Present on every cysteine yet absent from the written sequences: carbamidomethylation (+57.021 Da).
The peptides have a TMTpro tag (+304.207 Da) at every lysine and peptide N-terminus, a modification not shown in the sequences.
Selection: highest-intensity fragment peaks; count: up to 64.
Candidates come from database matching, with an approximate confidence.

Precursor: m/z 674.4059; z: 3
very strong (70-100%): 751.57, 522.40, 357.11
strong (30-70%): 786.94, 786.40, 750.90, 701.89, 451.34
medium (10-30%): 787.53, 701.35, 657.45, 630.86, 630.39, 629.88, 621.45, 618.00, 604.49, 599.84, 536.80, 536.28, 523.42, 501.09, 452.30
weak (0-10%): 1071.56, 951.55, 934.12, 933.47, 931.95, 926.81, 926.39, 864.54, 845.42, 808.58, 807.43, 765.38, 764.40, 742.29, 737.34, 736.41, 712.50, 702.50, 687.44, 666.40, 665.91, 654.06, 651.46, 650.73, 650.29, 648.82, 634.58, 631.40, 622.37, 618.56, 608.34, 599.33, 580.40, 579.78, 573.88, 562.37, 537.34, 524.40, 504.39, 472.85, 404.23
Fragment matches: y1 +K (451.34), y2 +A (522.40), y3 +Q (650.29), b4 (764.40), b11^2+ (750.90), b12^2+ +A (786.40), b9^2+ or y9^2+ (629.88), y1 13C (452.30), y2 13C (523.42)
Plausible peptides:
1) AQPYPGINLLQAK [95%]
Mods: only the fixed ones
Theoretical neutral mass: 2020.1966 Da
Explained intensity: 27%
Cleavages seen: 4 of 12
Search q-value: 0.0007
Taxon: Streptomyces formicae
Order not shown by the fragments: A1-Y4, P5-L10

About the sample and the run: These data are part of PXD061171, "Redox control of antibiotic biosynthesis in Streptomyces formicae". Biological source: Streptomyces formicae. Conditions of this sample: material: whole-cell biomass; medium: SFM agar; time: 5 days growth. Proteins were cut into peptides with trypsin. Data were collected with CID fragmentation on Orbitrap Eclipse. MS2 resolution: low (0.5 m/z tolerance).